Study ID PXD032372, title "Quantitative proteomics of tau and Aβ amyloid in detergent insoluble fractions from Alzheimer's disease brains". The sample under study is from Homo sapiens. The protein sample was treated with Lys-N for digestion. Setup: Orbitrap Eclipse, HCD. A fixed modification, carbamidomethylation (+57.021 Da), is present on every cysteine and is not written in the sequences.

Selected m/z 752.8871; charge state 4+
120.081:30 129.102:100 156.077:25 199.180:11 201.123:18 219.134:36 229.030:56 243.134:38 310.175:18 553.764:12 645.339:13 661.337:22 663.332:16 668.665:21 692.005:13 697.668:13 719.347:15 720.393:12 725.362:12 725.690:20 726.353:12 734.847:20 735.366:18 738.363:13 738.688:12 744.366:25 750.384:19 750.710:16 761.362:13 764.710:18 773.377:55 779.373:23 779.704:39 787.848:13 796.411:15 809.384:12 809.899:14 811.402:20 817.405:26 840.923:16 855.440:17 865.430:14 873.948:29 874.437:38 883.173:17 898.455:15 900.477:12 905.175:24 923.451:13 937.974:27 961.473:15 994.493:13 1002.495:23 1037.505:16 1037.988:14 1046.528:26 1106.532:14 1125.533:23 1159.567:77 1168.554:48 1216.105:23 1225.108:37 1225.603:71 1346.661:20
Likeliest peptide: KKICDFENASKPQSIQESTGSIIEVLS [high]
Modifications: only the fixed ones | Chemical formula: C129H214N34O46S | Calculated mass: 3007.5172 Da | Bonds covered: 12 of 26 | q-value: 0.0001 | Protein's organism: Homo sapiens
Peaks accounted for:
- y2, 219.13
- b2^2, 129.10
- b5, 645.34
- b9, 1106.53
- b9^2, 553.76
- b11^2, 661.34
- b14^2, 817.41
- b15^2, 873.95
- b16^2, 937.97
- b17^2, 1002.50
- b17^3, 668.67
- b18^3, 697.67
- b21^2, 1168.55
- b21^3, 779.37
- b22^2, 1225.11
- y2-H2O, 201.12
- b15-NH3^2, 865.43
- b18-NH3^2, 1037.51
- b21-H2O^2, 1159.57
- b22-H2O^2, 1216.11
- int IE, 243.13
- F immonium, 120.08
- b21^3 isotope, 779.70
- b22^2 isotope, 1225.60